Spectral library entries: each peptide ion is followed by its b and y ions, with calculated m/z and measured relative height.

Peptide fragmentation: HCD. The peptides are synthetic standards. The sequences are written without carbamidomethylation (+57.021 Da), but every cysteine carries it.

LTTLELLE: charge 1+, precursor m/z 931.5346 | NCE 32
148.060 = 8 y1
215.139 = 54 b2
261.145 = 25 y2
316.187 = 34 b3
374.229 = 8 y3
429.271 = 36 b4
558.313 = 100 b5
671.397 = 42 b6

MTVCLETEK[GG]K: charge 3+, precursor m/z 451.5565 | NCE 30
147.113 = 23 y1
233.095 = 27 b2
310.174 = 6 y4^2
332.164 = 7 b3
389.251 = 52 y2
492.194 = 33 b4
511.253 = 22 y7^2
518.293 = 25 y3
560.787 = 5 y8^2
605.279 = 7 b5
611.311 = 18 y9^2
619.341 = 100 y4
748.384 = 42 y5
861.468 = 32 y6
1021.498 = 26 y7

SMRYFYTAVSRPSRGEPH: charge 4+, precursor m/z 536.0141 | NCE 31
156.077 = 97 y1
219.080 = 1 b2
253.130 = 100 y2
343.160 = 3 b5^2
374.532 = 1 y10^3
375.181 = 11 b3
390.193 = 3 y7^2
398.211 = 4 y11^3
431.893 = 9 y12^3
475.215 = 3 b7^2
486.248 = 4 y13^3
511.760 = 8 y9^2
538.244 = 11 b4
560.268 = 3 b9^2
561.294 = 22 y10^2
568.288 = 3 b14^3
587.295 = 3 b15^3
596.813 = 50 y11^2
630.309 = 34 b16^3
641.659 = 3 y16^3
647.337 = 54 y12^2
662.660 = 20 b17^3
681.835 = 1 b11^2
685.313 = 38 b5
728.868 = 16 y13^2
730.361 = 1 b12^2
779.379 = 4 y7
802.402 = 3 y14^2
848.376 = 11 b6
949.424 = 3 b7
1020.461 = 3 b8

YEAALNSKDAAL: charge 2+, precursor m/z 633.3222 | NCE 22
132.102 = 28 y1
203.139 = 36 y2
274.176 = 2 y3
293.113 = 100 b2
364.150 = 56 b3
389.203 = 2 y4
416.232 = 3 y8^2
435.187 = 40 b4
487.269 = 13 y10^2
496.738 = 7 b9^2
517.298 = 8 y5
532.256 = 36 b10^2
548.271 = 32 b5
551.791 = 5 y11^2
567.775 = 70 b11^2
604.330 = 24 y6
662.314 = 11 b6
718.373 = 64 y7
749.346 = 4 b7
831.457 = 47 y8
877.441 = 2 b8
902.494 = 30 y9
973.531 = 70 y10
992.468 = 5 b9
1063.505 = 28 b10
1102.574 = 4 y11
1134.543 = 28 b11

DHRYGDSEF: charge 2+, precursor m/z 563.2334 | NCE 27
166.086 = 45 y1
253.093 = 19 b2
295.129 = 3 y2
372.657 = 15 b6^2
382.161 = 2 y3
409.194 = 12 b3
416.173 = 21 b7^2
480.694 = 100 b8^2
505.720 = 13 y8^2
554.209 = 33 y5
572.258 = 4 b4
629.279 = 9 b5
717.273 = 5 y6
744.306 = 20 b6
831.338 = 14 b7
873.374 = 22 y7
960.381 = 44 b8

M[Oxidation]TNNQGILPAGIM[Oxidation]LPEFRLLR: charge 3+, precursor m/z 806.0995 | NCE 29
175.119 = 7 y1
249.090 = 26 b2
352.732 = 2 y5^2
363.133 = 7 b3
465.780 = 4 y7^2
477.176 = 13 b4
522.322 = 2 y8^2
595.839 = 1 y9^2
605.235 = 12 b5
652.381 = 1 y10^2
662.256 = 3 b6
680.892 = 5 y11^2
704.457 = 3 y5
716.411 = 3 y12^2
764.937 = 100 y13^2
775.340 = 3 b7
821.479 = 74 y14^2
878.021 = 19 y15^2
888.424 = 1 b8
906.532 = 98 y16^2
930.552 = 6 y7
970.561 = 26 y17^2
1027.583 = 26 y18^2
1084.604 = 17 y19^2
1135.128 = 3 y20^2

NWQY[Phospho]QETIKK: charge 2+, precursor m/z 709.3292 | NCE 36
147.113 = 48 y1
275.208 = 81 y2
301.130 = 46 b2
388.292 = 25 y3
429.188 = 25 b3
489.340 = 32 y4
618.382 = 24 y5
652.308 = 12 y9^2
672.218 = 10 b4
746.441 = 26 y6
989.470 = 100 y7
1117.529 = 41 y8

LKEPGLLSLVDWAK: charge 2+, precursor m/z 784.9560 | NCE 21
147.113 = 5 y1
218.150 = 4 y2
242.186 = 51 b2
371.229 = 94 b3
404.229 = 21 y3
468.282 = 2 b4
519.256 = 8 y4
525.303 = 1 b5
599.845 = 15 y11^2
618.325 = 6 y5
638.387 = 8 b6
664.366 = 25 y12^2
711.903 = 3 b13^2
728.414 = 12 y13^2
731.409 = 4 y6
751.471 = 9 b7
818.441 = 18 y7
838.503 = 2 b8
931.525 = 16 y8
951.587 = 2 b9
1050.656 = 4 b10
1101.630 = 3 y10
1165.683 = 13 b11
1198.683 = 100 y11
1327.726 = 33 y12
1351.762 = 2 b12
1422.799 = 3 b13

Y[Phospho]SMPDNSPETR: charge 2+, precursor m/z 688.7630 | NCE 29
175.119 = 3 y1
276.167 = 5 y2
331.069 = 18 b2
458.212 = 47 y8^2
462.109 = 1 b3
502.262 = 14 y4
523.732 = 17 y9^2
589.294 = 8 y5
703.337 = 10 y6
818.364 = 6 y7
915.417 = 100 y8
1046.457 = 3 y9
1133.489 = 1 y10

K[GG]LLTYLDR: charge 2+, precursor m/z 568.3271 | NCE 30
175.119 = 12 y1
290.146 = 6 y2
356.229 = 17 b2
403.230 = 8 y3
469.313 = 18 b3
566.293 = 17 y4
570.361 = 4 b4
667.341 = 45 y5
733.424 = 3 b5
780.425 = 100 y6
846.508 = 2 b6
893.509 = 21 y7
961.535 = 2 b7

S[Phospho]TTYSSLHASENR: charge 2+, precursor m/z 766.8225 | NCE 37
175.119 = 13 y1
269.053 = 8 b2
289.162 = 36 y2
357.170 = 20 y6^2
370.101 = 5 b3
413.712 = 5 y7^2
418.204 = 7 y3
457.228 = 5 y8^2
500.744 = 13 y9^2
505.237 = 34 y4
576.274 = 79 y5
582.276 = 11 y10^2
632.799 = 6 y11^2
683.323 = 1 y12^2
713.333 = 100 y6
826.417 = 31 y7
913.449 = 52 y8
1000.481 = 95 y9
1163.544 = 36 y10
1264.592 = 7 y11

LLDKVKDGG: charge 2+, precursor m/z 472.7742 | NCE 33
133.061 = 4 y2
227.175 = 19 b2
248.088 = 5 y3
302.177 = 7 y6^2
342.202 = 5 b3
359.690 = 20 y7^2
376.183 = 43 y4
406.747 = 4 b7^2
416.232 = 35 y8^2
435.258 = 2 b8^2
470.297 = 2 b4
475.251 = 31 y5
603.346 = 28 y6
718.373 = 100 y7
831.457 = 27 y8

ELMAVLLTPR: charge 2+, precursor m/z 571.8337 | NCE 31
175.119 = 6 y1
243.134 = 49 b2
272.172 = 15 y2
373.219 = 29 y3
374.174 = 13 b3
385.250 = 2 y7^2
445.212 = 12 b4
486.303 = 46 y4
544.280 = 5 b5
599.388 = 100 y5
657.364 = 2 b6
698.456 = 62 y6
769.493 = 65 y7
900.534 = 55 y8